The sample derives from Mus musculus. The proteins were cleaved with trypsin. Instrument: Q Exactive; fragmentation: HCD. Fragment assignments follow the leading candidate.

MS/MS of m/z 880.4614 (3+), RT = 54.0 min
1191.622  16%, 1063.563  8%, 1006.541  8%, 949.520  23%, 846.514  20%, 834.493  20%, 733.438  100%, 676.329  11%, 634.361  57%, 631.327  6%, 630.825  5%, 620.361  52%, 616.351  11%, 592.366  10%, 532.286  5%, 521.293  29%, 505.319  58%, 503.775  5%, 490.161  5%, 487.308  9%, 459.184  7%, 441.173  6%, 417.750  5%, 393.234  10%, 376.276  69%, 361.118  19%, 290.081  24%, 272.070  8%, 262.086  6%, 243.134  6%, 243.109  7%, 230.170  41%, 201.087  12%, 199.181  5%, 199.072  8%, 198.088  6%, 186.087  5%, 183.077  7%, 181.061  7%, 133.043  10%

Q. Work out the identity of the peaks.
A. y1 (376.28); y2 (505.32); y3 (634.36); y5 (846.51); b1 (393.23); b2 (521.29); b3 (620.36); b5 (834.49); b6 (949.52); b7 (1006.54); b8 (1063.56); b9 (1191.62); y2-H2O (487.31); y3-H2O (616.35); a3 (592.37); int EA-H2O (183.08); int GQ (186.09); int EA (201.09); int GGQ (243.11); int EL (243.13); int C(+57.02)E-CO (262.09); int C(+57.02)E-H2O (272.07); int C(+57.02)E (290.08); int C(+57.02)EA (361.12); int C(+57.02)EAE (490.16); imm(C(cam)) (133.04); whole tag (230.17)

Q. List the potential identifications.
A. (+229.16)-YQVITN(+0.98)GGQC(+57.02)EAELIVEEK(+229.16)
Match confidence: confident, 99%
Competing matches: nothing close